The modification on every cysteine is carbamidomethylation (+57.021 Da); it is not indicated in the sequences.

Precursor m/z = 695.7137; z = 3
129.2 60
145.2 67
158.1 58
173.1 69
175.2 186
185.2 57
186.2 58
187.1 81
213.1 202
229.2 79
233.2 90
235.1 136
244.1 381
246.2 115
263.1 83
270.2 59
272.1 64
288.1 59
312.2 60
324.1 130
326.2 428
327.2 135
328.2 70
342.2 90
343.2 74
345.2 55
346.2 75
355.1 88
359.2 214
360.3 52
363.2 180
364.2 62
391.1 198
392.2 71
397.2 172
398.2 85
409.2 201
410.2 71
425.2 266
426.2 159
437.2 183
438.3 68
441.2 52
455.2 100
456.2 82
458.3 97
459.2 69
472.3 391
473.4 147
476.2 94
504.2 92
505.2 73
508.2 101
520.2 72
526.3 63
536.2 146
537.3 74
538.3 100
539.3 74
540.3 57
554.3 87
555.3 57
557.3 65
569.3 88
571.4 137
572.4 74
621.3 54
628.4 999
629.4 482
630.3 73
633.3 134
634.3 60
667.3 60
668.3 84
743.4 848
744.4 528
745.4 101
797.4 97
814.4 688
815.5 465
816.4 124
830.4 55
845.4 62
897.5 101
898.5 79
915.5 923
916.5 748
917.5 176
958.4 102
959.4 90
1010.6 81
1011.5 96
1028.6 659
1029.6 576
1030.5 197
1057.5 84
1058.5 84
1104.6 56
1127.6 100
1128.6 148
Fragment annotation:
628.4: y6
915.5: y9
743.4: y7
814.4: y8
1028.6: y10
744.4: y7 iso1
629.4: y6 iso1
815.5: y8 iso1
472.3: y4
244.1: b3
359.2: y3
391.1: b4
175.2: y1
363.2: a4
473.4: y4 iso1
571.4: y5
633.3: b6
246.2: y2
958.4: b9
897.5: y9-18
1127.6: y11
458.3: y9^2
797.4: y8-17
1011.5: y10-17
476.2: a5
504.2: b5
342.2: y3-17
554.3: y5-17
1057.5: b10
1010.6: y10-18
229.2: y2-17
520.2: b10-18^2
392.2: b4 iso1
845.4: b8
634.3: b6 iso1
158.1: y1-17
360.3: y3 iso1
What it could be:
- GADFIEPDLVITADGVLIAR | 0.99
Modifications: none
Molecular formula: C94H153N23O30
Calculated monoisotopic mass: 2084.1154 Da
Precursor error: +1.9 ppm
Intensity explained: 55%
Taxon: Trichodesmium erythraeum
Order not shown by the fragments: G1-D3, P7-D8

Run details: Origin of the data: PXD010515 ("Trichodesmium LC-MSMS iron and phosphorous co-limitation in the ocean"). The origin of the sample is Trichodesmium erythraeum IMS101. The sample: strain: IMS101. Proteins were digested with trypsin. Recorded on Orbitrap Fusion. Expect fragment mass errors of up to 0.5 m/z.